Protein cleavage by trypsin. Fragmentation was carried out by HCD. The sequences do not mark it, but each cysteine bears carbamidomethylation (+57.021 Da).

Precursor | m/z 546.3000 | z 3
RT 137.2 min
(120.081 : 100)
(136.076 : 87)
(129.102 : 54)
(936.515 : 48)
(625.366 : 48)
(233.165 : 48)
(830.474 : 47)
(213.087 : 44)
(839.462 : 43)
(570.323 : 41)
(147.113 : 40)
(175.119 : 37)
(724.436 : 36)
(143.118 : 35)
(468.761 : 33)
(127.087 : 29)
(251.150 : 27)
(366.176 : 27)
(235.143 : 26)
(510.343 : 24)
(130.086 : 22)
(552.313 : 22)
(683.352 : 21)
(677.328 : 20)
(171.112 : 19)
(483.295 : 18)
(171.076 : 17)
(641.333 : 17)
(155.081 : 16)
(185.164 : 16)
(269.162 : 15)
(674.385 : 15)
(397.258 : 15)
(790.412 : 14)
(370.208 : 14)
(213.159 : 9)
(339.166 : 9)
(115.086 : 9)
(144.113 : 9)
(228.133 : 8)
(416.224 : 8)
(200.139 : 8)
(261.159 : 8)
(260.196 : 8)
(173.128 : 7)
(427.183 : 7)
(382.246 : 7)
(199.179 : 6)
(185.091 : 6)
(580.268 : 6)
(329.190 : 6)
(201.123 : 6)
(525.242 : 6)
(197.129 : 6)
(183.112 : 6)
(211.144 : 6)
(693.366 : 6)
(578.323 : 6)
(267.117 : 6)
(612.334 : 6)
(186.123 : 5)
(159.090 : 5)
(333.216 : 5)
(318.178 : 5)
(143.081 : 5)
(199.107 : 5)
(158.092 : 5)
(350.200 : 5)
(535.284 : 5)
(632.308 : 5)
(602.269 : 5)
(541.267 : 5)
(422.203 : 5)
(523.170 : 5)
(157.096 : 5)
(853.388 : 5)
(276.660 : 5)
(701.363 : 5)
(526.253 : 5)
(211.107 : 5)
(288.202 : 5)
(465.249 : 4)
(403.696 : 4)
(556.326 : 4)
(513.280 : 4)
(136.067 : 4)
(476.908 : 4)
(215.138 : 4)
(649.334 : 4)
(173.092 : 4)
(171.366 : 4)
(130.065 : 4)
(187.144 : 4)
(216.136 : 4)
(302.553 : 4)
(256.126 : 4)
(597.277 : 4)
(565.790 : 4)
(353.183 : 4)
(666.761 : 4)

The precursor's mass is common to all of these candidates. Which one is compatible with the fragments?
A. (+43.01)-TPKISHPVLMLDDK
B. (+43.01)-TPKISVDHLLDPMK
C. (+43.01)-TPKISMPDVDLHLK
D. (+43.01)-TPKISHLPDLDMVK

C, which is (+43.01)-TPKISMPDVDLHLK.

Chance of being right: 0.90
Annotation: 129.102 [y1-H2O]; 130.086 [y1-NH3]; 147.113 [y1]; 260.196 [y2]; 276.660 [b5-H2O++]; 353.183 [b3-NH3]; 366.176 [internal DLH]; 370.208 [b3]; 397.258 [y3]; 427.183 [internal PDVD]; 465.249 [internal VDLH]; 468.761 [y8++]; 483.295 [b4]; 510.343 [y4]; 552.313 [b5-H2O]; 570.323 [b5]; 625.366 [y5]; 677.328 [internal PDVDLH]; 683.352 [b6-H2O]; 701.363 [b6]; 724.436 [y6]; 839.462 [y7]; 936.515 [y8]